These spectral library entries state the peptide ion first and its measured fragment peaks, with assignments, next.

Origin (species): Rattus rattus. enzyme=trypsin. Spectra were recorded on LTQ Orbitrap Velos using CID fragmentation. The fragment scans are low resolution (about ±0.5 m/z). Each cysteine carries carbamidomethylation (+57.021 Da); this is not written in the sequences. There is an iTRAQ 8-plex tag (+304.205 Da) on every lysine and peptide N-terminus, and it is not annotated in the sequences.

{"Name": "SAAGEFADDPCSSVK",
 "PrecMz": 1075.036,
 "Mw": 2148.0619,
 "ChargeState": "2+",
 "mz": [1168.59,981.66,1169.58,1844.93,1096.63,720.46,982.59,451.37,980.97,867.55,1845.97,938.62,1680.74,1429.75,534.31,1211.61,1615.73,1150.58,1698.78,1686.82,1097.72,1035.62,1757.96,963.62,1931.66,463.42,1282.60,1167.47,1928.93,1430.82,763.50,1827.00,939.59,374.35,392.35,1930.69,1699.77,692.53,591.40,1616.72,724.59,637.57,839.64,1681.76,1581.57,677.56,1030.81,550.42,884.58,1926.87,1425.72,878.49,964.67,1687.93,745.42,513.32,1758.86,1716.81,1078.65,445.28,761.49,955.53,1930.07,1599.66],
 "rel": [100,100,24,23,18,17,15,13,12,12,11,11,9,8,7,7,7,7,7,6,6,6,5,5,5,5,5,4,4,4,4,3,3,3,3,3,3,3,3,3,3,3,3,3,3,2,2,2,2,2,2,2,2,2,2,2,2,2,2,2,2,2,2,2],
 "annotation": ["b9","y6","b9 M+1","","y7","b5","y6 M+1","y1","","b6","","b7","b14-H2O","y10","b3","y8","y12","b9-H2O","b14","y13","y7 M+1","b8-H2O","y14","y6-H2O","","b2","y9","","","y10 M+1","","","b7 M+1","","b1","","b14 M+1","a5","b4","y12 M+1","y4","y3","a6","b14-H2O M+1","","","","y2","y5","","b11","","y6-H2O M+1","y13 M+1","","","y14 M+1","","y7-H2O","b2-H2O","","","","b13"]}
Certainty: very high

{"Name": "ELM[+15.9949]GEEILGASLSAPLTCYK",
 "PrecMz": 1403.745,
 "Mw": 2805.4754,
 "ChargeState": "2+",
 "mz": [1085.62,1372.02,1571.86,1363.84,1243.68,1171.69,1572.85,1235.75,1443.78,1122.67,1703.88,1086.65,1684.86,1009.49,1704.83,1372.84,1685.92,1650.86,1058.64,1156.72,1299.77,1244.68,945.54,1639.97,1798.00,1721.87,1236.63,1172.67,1545.80,1705.97,1123.67,1356.80,1364.79,1722.92,1444.77,1157.74,1300.76,434.38,1228.82,1546.76,1059.70,1229.75,1292.85,1481.91,1357.75,875.60,547.32,774.45,1640.92,1010.55,946.64,614.45,1632.84,451.45,1207.82,1514.81,630.47,880.65,1686.90,867.58,816.68,1569.99,1573.86,1087.65],
 "rel": [100,84,72,49,46,45,41,41,40,39,39,39,37,37,36,35,35,33,32,31,28,27,27,25,23,23,22,22,20,20,18,18,18,18,17,16,16,16,16,15,15,14,14,14,14,13,13,12,12,12,12,12,11,11,11,11,11,11,11,11,11,10,10,10],
 "annotation": ["y6","","y12","b10","y8","","y12 M+1","b8","y10","b7","b14-H2O","y6 M+1","y13","b6","b14-H2O M+1","","y13 M+1","b13","","y7","","y8 M+1","","","y14","b14","b8 M+1","","b12-H2O","","b7 M+1","y9","b10 M+1","b14 M+1","y10 M+1","y7 M+1","","b1 or y1-NH3","","b12-H2O M+1","","","","","y9 M+1","y4","b2","y3","","b6 M+1","","y2","b13-H2O","y1","","y11","","","","","","","",""]}
Certainty: very high

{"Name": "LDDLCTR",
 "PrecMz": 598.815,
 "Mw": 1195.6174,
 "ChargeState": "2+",
 "mz": [549.29,201.19,533.36,664.40,892.59,648.47,779.45,550.30,203.21,418.25,534.35,893.62,649.52,665.44,419.34,205.24,647.67,436.37,780.40,761.60,175.15,305.33,646.13,978.61,451.43,221.37,390.51,921.80,219.34,276.19,458.46,531.25,304.37,976.64,489.51,551.33,894.57,532.34,202.23,573.46,891.97,1052.82,274.30,1053.68,789.50,465.45,1032.71,325.38,453.80,199.13,259.10,563.55,561.41,311.20,830.62,435.35,977.67,538.43,559.46,564.42,1037.61,1022.62,424.22,499.22],
 "rel": [100,76,45,43,37,37,26,24,23,23,18,14,13,12,12,11,8,7,7,7,7,6,6,6,5,5,5,5,5,5,4,4,4,4,4,4,4,4,4,4,4,3,3,3,3,3,3,3,3,3,3,3,3,2,2,2,2,2,2,2,2,2,2,2],
 "annotation": ["y4","","b2","y5","","b3","y6","y4 M+1","","b1 or y3-H2O","b2 M+1","","b3 M+1","y5 M+1","","","","y3","y6 M+1","b4","y1","","","","","","","","","y2","","","","","","","","","","","","","","","","","","","","","","","","","","","","","","","","b6","",""]}
Certainty: very high

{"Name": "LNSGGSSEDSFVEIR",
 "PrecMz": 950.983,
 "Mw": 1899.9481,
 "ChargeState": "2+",
 "mz": [750.51,1483.79,1151.64,1596.87,418.39,1597.88,288.26,1484.80,751.53,1369.68,963.67,1482.85,1225.71,1613.88,1383.79,865.57,1282.71,1595.90,517.35,1152.68,1283.68,964.59,1370.80,838.50,532.29,1385.76,390.37,1382.71,1725.22,1223.77,1036.71,1614.88,1134.81,866.60,1466.79,417.33,1485.76,1150.52,965.74,1168.65,1135.67,1081.61,1481.78,619.43,533.38,305.33,419.45,676.67,1579.82,1598.97,1351.79,1682.01,289.33,889.45,1726.01,304.34,1467.84,1683.01,994.65,774.53,733.49,1759.08,1465.74,732.57],
 "rel": [100,72,69,69,51,48,41,37,37,33,32,27,25,22,20,20,20,20,19,18,17,17,16,16,15,15,14,14,14,13,13,13,12,12,11,11,11,10,9,9,9,8,8,8,8,8,8,7,7,7,7,7,7,7,7,7,7,7,7,7,6,6,6,6],
 "annotation": ["y6","y14","b9","b13-NH3","b1","b13-NH3 M+1","y2","","y6 M+1","y13","","","y11","b13","","y7","y12","b13-H2O","","b9 M+1","y12 M+1","","y13 M+1","","b2 or y9-H2O++","b11","a1","","","","b8","b13 M+1","","y7 M+1","b12-H2O","y3","","","","y10","","y9","","b3","","","b1 M+1","","","","y13-H2O","","","b7-H2O","","","","","y8","","","","y14-H2O","y6-H2O"]}
Certainty: very high

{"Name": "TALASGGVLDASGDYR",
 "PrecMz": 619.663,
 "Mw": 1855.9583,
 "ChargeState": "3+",
 "mz": [510.27,338.33,674.65,631.11,783.43,511.27,661.50,668.37,862.61,784.46,896.53,660.46,453.30,339.32,760.29,590.42,961.64,431.87,537.93,477.36,669.42,863.62,481.33,686.63,747.52,632.05,897.54,962.65,675.52,748.53,201.20,406.33,665.71,765.45,448.62,481.97,662.47,451.40,572.55,563.35,512.27,761.10,387.30,842.16,420.33,878.51,414.16,322.33,467.55,485.22,529.31,703.16,394.48,785.48,454.30,650.46,579.31,305.35,187.20,330.71,582.35,472.54,388.34,586.50],
 "rel": [100,91,54,43,42,30,28,26,23,18,17,17,17,17,15,14,14,13,13,12,12,11,10,10,9,9,9,8,8,8,8,8,7,7,7,7,7,7,6,6,6,6,6,6,6,5,5,5,5,5,5,5,5,4,4,4,4,4,4,4,4,4,4,4],
 "annotation": ["y4","y2","b12++","b11++","y7","y4 M+1","b4","y6","b7","y7 M+1","y8","","y3","","","b3","b8","b7++","b9++","b2","y6 M+1","b7 M+1","b8++","","","","y8 M+1","b8 M+1","","","","b1","","y7-H2O","","","b4 M+1","","","","","","","b15++","","y8-H2O","","","","","","","","","y3 M+1","","y5-H2O","","","","","","",""]}
Certainty: high

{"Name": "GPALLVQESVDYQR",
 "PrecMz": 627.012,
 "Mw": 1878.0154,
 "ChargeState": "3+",
 "mz": [756.54,581.31,767.37,556.75,404.03,855.59,643.47,640.87,575.02,896.45,451.35,707.44,680.36,591.42,378.86,809.81,466.21,776.50,428.29,739.14,789.03,1024.52,418.38,503.80,533.35,600.27,564.36,553.33,878.21,827.13,541.40,696.64,852.84,658.02,948.63,598.17,656.94,749.59,724.77,563.29,599.25,530.25,582.41,492.35,769.86,303.19,777.33,452.39,766.13,589.52,572.41,651.25,508.36,571.34,983.69,821.88,562.12,849.44,856.85,709.13,1007.71,787.60,864.96,322.26],
 "rel": [100,90,73,68,62,56,55,49,49,38,37,34,32,32,32,31,30,29,28,27,26,26,25,23,21,21,21,20,19,18,18,17,17,16,16,16,16,16,16,15,15,15,15,15,14,14,14,14,14,14,13,13,13,13,13,12,12,12,12,12,12,12,11,11],
 "annotation": ["b5","y4","y6","b8++","","b6","b4","b10-H2O++","","y7","","b11++","y5","b9-H2O++","","","y3","","","","b12++","y8","","","","","","","","","","","","","","","","","","y4-H2O","","","y4 M+1","b7++","","y2","","","","","","","","","b7","","","","","","","","",""]}
Certainty: very high